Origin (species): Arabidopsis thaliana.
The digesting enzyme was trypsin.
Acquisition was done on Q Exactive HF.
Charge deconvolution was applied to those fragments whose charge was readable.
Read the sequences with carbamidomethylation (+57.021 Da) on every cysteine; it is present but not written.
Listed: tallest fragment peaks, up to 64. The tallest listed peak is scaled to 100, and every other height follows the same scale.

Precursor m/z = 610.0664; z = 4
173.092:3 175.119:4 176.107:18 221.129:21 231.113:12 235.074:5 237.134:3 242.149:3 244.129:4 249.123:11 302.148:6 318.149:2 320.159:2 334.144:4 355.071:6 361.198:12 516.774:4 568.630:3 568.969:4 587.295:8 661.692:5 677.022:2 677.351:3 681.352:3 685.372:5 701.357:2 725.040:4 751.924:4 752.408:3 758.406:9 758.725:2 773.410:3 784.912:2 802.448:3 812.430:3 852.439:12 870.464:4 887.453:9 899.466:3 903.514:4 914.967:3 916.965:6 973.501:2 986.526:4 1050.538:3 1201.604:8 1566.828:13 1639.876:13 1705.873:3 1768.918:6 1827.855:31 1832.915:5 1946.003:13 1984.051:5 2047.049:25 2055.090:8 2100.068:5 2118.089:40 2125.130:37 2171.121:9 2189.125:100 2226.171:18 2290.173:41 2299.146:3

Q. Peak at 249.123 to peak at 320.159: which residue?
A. The gap comes to 71.036. The residue that fits is alanine (A), residue mass 71.037.

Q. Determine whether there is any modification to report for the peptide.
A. Yes. On the peptide: oxidation on M10.

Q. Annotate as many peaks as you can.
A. 2189.125 [y19], 2290.173 [y20], 2118.089 [y18], 2125.130 [y19-CH4SO], 2047.049 [y17], 221.129 [a2], 2226.171 [y20-CH4SO], 1946.003 [y16], 1639.876 [y14-CH4SO], 1566.828 [y13], 852.439 [y14++], 231.113 [b2-H2O], 361.198 [y2], 249.123 [b2], 2171.121 [y19-H2O], 587.295 [y4], 1768.918 [y15-CH4SO], 916.965 [y15++], 302.148 [b3-H2O], 1832.915 [y15], 2100.068 [y18-H2O], 568.969 [y14+++ iso1], 175.119 [y1], 244.129 [int(TAA)], 812.430 [y6], 568.630 [y14+++], 899.466 [y7], 1050.538 [y18-H2O++], 173.092 [int(TA)], 320.159 [b3], 973.501 [y16++]

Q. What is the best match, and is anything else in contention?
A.
- FTAATLEHGM[Oxidation]RPPISPKPEWR (almost certain)